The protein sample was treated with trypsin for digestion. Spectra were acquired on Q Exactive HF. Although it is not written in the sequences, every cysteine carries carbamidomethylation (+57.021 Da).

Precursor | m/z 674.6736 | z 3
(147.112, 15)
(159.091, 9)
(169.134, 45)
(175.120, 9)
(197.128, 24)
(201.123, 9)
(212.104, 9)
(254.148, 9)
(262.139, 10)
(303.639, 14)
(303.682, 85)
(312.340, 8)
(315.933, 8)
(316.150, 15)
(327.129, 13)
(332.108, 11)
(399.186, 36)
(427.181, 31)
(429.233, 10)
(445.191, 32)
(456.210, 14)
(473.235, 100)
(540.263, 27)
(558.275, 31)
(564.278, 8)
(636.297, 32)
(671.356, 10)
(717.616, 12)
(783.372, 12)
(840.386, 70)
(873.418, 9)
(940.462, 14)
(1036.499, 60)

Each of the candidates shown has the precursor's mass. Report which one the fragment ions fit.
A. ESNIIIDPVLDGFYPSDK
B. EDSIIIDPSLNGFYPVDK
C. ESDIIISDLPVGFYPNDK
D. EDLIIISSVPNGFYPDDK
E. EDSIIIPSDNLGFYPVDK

C, that is, ESDIIISDLPVGFYPNDK. Matched b and y ions by option: 2 for A, 6 for B, 12 for C, 2 for D and 6 for E.

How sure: confident
Fragment assignments:
147.112	y1
262.139	y2
473.235	y4
636.297	y5
783.372	y6
840.386	y7
1036.499	y9
332.108	b3
445.191	b4
558.275	b5
671.356	b6
873.418	b8
456.210	y4-NH3
427.181	b4-H2O
540.263	b5-H2O
169.134	internal PV-CO
197.128	internal PV
201.123	internal IS
212.104	internal PN
254.148	internal PVG
316.150	internal SDI
327.129	internal PND
429.233	internal SDII
564.278	internal PVGFY